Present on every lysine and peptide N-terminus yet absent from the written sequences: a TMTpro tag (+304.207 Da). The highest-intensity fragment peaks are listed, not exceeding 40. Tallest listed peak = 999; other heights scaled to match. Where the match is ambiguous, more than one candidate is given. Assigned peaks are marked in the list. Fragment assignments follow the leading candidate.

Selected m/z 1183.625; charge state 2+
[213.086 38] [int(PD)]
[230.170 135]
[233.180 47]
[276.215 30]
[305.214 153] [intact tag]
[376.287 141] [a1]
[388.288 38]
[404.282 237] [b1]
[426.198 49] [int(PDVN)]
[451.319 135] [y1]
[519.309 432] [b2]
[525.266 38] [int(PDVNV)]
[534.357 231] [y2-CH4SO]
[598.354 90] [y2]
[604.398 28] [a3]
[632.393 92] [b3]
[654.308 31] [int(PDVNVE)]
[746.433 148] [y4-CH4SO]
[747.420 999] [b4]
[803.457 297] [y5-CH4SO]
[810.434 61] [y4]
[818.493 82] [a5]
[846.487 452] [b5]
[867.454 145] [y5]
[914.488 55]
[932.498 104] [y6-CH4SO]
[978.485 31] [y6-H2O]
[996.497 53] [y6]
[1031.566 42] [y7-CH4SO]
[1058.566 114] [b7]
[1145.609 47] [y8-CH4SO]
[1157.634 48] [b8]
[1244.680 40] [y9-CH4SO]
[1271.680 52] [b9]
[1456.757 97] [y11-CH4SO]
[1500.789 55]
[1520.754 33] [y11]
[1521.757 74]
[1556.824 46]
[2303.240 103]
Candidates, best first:
1. VDIDVPDVNVEGPDM(ox)K, 0.99
Modified residues: oxidation on M15 | Formula: C90[13C]14H170N20[15N]4O35S | Monoisotopic mass: 2365.2332 Da | Intensity explained: 89% | Bond coverage: 13 of 15 | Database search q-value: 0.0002 | Organism: Mus musculus | Neutral mass: 2365.235 Da | Order not fixed by the main ion series: P6-D7, P13-D14

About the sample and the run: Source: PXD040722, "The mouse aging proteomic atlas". The sample was prepared from Mus musculus. Experimental condition: strain: C57BL/6J; genotype: wild type; mixed in run: ages 6, 15, 24 and 30 months. The digesting enzyme was trypsin. The spectra were recorded on Orbitrap Fusion Lumos.